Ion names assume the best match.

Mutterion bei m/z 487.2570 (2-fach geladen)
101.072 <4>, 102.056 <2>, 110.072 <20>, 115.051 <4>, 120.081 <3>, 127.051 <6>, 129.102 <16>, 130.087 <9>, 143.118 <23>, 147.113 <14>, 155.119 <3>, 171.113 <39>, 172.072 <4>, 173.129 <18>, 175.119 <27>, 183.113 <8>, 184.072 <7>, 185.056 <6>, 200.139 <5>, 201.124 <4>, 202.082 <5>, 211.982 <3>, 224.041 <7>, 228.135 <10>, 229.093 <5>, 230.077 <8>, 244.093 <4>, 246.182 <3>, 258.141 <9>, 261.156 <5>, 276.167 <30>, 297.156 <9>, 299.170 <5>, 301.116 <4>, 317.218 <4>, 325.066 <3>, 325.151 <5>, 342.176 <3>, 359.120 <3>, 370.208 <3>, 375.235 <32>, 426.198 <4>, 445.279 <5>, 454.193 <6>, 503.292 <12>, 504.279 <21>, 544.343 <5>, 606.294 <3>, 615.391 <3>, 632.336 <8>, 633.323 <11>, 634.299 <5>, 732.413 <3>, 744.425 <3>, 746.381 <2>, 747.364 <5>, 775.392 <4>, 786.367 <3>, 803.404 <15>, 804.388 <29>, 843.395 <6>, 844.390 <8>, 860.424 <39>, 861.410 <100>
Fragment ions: a2 (143.118); b2 (171.113); y1 (175.119); a3 (200.139); b3 (228.135); int GGN (229.093); b4-17 (325.151); b4 (342.176); y5 (632.336); y6 (746.381); y7 (803.404); y8-17 (843.395); y8 (860.424)
Possible sequences: {"LGGNDDKVR": "near certain"}
Mass error: +0.6 ppm | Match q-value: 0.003 | Measured neutral mass: 972.499 Da

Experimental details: Organism of origin: Bacillus subtilis subsp. subtilis str. 168. Recorded for this sample: strain: 168. The protease used was trypsin. Tandem mass spectra were obtained on Q Exactive.